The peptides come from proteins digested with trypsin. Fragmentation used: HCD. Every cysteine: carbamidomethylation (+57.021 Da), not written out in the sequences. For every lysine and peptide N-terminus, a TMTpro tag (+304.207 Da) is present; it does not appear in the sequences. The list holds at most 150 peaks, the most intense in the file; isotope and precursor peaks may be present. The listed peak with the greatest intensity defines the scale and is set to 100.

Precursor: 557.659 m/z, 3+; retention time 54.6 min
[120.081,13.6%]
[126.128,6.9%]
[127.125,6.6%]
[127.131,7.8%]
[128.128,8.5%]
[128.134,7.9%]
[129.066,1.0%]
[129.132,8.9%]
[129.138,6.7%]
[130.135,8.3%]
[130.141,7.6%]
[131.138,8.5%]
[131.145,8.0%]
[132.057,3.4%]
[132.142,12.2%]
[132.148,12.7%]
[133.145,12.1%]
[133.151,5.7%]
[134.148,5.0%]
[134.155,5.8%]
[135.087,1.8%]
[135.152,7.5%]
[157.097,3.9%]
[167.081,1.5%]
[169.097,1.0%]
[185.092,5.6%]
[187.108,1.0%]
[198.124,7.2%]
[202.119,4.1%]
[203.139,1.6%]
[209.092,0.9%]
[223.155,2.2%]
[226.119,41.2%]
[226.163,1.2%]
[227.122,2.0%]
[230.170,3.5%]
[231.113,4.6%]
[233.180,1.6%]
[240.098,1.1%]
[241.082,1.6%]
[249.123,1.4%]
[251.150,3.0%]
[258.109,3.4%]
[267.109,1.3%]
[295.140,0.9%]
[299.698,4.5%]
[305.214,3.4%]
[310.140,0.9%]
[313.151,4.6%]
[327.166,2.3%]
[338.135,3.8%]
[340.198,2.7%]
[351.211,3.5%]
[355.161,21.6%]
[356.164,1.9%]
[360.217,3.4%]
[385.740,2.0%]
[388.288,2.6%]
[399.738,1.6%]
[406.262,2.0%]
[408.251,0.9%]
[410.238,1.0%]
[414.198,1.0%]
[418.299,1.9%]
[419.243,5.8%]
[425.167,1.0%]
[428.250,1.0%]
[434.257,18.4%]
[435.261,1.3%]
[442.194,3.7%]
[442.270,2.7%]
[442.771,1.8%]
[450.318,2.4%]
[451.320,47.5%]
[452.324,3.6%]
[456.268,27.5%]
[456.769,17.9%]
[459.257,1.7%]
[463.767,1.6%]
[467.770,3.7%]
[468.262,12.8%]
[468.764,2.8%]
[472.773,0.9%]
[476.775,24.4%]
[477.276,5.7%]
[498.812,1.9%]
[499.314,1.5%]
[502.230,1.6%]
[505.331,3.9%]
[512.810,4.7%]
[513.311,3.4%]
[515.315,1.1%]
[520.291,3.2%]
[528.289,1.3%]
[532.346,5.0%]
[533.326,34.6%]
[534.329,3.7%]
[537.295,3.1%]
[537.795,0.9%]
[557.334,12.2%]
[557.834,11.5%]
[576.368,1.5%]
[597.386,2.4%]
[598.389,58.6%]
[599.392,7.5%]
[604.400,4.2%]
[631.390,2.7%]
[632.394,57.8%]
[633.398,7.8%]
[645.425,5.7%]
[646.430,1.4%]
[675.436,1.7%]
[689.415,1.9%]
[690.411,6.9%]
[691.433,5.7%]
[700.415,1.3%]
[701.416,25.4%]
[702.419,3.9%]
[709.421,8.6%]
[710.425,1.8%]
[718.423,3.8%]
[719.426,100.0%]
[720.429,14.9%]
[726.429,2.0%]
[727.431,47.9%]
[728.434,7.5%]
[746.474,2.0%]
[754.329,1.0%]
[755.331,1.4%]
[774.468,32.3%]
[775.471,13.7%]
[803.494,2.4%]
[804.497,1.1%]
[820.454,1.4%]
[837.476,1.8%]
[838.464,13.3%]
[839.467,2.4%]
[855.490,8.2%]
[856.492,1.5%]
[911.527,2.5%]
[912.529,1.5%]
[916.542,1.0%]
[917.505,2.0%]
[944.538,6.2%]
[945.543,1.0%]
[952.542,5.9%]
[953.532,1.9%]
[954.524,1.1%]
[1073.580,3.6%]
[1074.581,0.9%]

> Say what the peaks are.
451.320 → y1 +K
226.163 → y1^2+
598.389 → y2 +F
299.698 → y2^2+
727.431 → y3 +E
855.490 → y4 +Q
428.250 → y4^2+
952.542 → y5 +P
476.775 → y5^2+
520.291 → y6^2+ +S
434.257 → b1 +E
533.326 → b2 +V
632.394 → b3 +V
719.426 → b4 +S
944.538 → b6 +PQ
1073.580 → b7 +E
709.421 → y3-H2O
837.476 → y4-H2O
838.464 → y4-NH3
419.243 → y4-H2O^2+
467.770 → y5-H2O^2+
468.262 → y5-NH3^2+
515.315 → b2-H2O
701.416 → b4-H2O
406.262 → a1
505.331 → a2
604.400 → a3
691.433 → a4
916.542 → a6
157.097 → internal SP-CO
167.081 → internal SP-H2O
169.097 → internal VS-H2O
185.092 → internal SP
187.108 → internal VS
198.124 → internal PQ-CO
226.119 → internal PQ
240.098 → internal QE-H2O
258.109 → internal QE
295.140 → internal SPQ-H2O
313.151 → internal SPQ
355.161 → internal PQE
442.194 → internal SPQE
502.230 → internal PQEF
120.081 → imm(F)
305.214 → whole tag
126.128 → reporter
127.125 → reporter
127.131 → reporter
128.128 → reporter
128.134 → reporter
129.132 → reporter
129.138 → reporter
130.135 → reporter
130.141 → reporter
131.138 → reporter
131.145 → reporter
132.142 → reporter
132.148 → reporter
133.145 → reporter
133.151 → reporter
134.148 → reporter
134.155 → reporter
135.152 → reporter
227.122 → internal PQ iso1
356.164 → internal PQE iso1
435.261 → b1 iso1
452.324 → y1 iso1
468.764 → y5-NH3^2+ iso1
477.276 → y5^2+ iso1
534.329 → b2 iso1
599.392 → y2 iso1
633.398 → b3 iso1
702.419 → b4-H2O iso1
710.425 → y3-H2O iso1
720.429 → b4 iso1
728.434 → y3 iso1
839.467 → y4-NH3 iso1
856.492 → y4 iso1
945.543 → b6 iso1
1074.581 → b7 iso1

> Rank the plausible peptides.
- EVVSPQEFK (prob. 0.99)

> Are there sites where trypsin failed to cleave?
No missed cleavages.

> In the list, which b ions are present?
b1, b2, b3, b4, b6 and b7.